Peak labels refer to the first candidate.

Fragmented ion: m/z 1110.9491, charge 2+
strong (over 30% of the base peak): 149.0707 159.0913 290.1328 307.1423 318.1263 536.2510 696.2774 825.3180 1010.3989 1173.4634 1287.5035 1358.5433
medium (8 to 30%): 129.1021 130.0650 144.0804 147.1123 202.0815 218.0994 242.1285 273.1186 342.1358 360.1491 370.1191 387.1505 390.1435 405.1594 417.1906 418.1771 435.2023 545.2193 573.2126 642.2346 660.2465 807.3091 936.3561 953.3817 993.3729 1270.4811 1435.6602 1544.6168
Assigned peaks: 147.1123 -> y1, 307.1423 -> y2, 435.2023 -> y3, 536.2510 -> y4, 696.2774 -> y5, 825.3180 -> y6, 953.3817 -> y7, 1010.3989 -> y8, 1173.4634 -> y9, 1287.5035 -> y10, 1358.5433 -> y11, 1544.6168 -> y12, 318.1263 -> b2, 405.1594 -> b3, 129.1021 -> y1-H2O, 417.1906 -> y3-H2O, 418.1771 -> y3-NH3, 807.3091 -> y6-H2O, 936.3561 -> y7-NH3, 993.3729 -> y8-NH3, 1270.4811 -> y10-NH3, 387.1505 -> b3-H2O, 573.2126 -> b5-NH3, 660.2465 -> b6-NH3, 290.1328 -> a2, 202.0815 -> int(NS), 273.1186 -> int(SAN), 360.1491 -> int(SANS), 390.1435 -> int(C(+57.02)TQ), 159.0913 -> imm(W)
ID: WMSANSWANYGQEC(+57.02)TQC(+57.02)K (0.99)
Modified residues: carbamidomethylation on C14 and carbamidomethylation on C17 | Monoisotopic mass: 2219.8823 Da | Error: +0.6 ppm | Share of listed intensity explained: 83% | Cleavages seen: 14 of 17 | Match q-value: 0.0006 | Source protein: SFRICE_013428 (LOC118265342, A0A2H1V746) | Taxon: Spodoptera frugiperda | Measured neutral mass: 2219.884 Da | Order taken from the database: W1-M2, A4-S6

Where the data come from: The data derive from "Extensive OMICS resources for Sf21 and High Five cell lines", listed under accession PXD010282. Organisms in this study: Spodoptera frugiperda and Trichoplusia ni. Recorded for this sample: strain: Sf21; material: cells; extract: tryptic peptides, high pH reversed-phase prefractionated; method: MaxQuant Andromeda peak list, HCD FTMS. Enzyme: trypsin. Where isotope peaks gave a fragment's charge, it was converted to its singly charged m/z.